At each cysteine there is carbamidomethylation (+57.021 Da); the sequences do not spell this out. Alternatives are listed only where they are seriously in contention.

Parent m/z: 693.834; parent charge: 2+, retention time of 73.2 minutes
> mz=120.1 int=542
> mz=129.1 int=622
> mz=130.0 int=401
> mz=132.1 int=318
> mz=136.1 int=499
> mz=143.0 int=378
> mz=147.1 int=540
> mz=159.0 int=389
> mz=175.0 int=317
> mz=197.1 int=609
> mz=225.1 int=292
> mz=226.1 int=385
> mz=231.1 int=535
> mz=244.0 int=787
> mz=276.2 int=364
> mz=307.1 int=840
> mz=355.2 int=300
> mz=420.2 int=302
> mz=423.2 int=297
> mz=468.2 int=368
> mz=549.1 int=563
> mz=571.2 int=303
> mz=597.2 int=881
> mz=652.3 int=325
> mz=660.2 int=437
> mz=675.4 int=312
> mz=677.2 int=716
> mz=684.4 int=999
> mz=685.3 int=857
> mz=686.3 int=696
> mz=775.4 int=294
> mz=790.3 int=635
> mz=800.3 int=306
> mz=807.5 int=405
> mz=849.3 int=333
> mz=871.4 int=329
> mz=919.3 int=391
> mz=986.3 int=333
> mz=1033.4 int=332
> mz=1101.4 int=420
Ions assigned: y1 (147.1), y2 (307.1), y3 (420.2), y4 (549.1), y5 (677.2), y6 (790.3), y7 (919.3), y8 (1033.4), b2 (225.1), b4 (468.2), b5 (597.2), y1-H2O (129.1), a2 (197.1)
Best match: [-17.0265]-QIENELQEICK (prob. 99%)
Modified residues: cyclisation to pyroglutamate on the N-terminus
Formula: C58H95N15O22S
Calculated monoisotopic mass: 1385.6497 Da
Backbone bonds with an ion: 9 of 10
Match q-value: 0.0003
Protein: 14-3-3 domain-containing protein (A0A913Y920)
Residues: 89-99
Species: Exaiptasia diaphana
Observed mass: 1385.653 Da

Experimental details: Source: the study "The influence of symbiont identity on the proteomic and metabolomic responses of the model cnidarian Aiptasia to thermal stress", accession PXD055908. Species of origin: Exaiptasia diaphana. Experimental condition: material: host tissue fraction (symbionts removed). Protease: trypsin. Fragmentation: HCD; instrument: Orbitrap Fusion Lumos. Fragment tolerance: 0.5 m/z.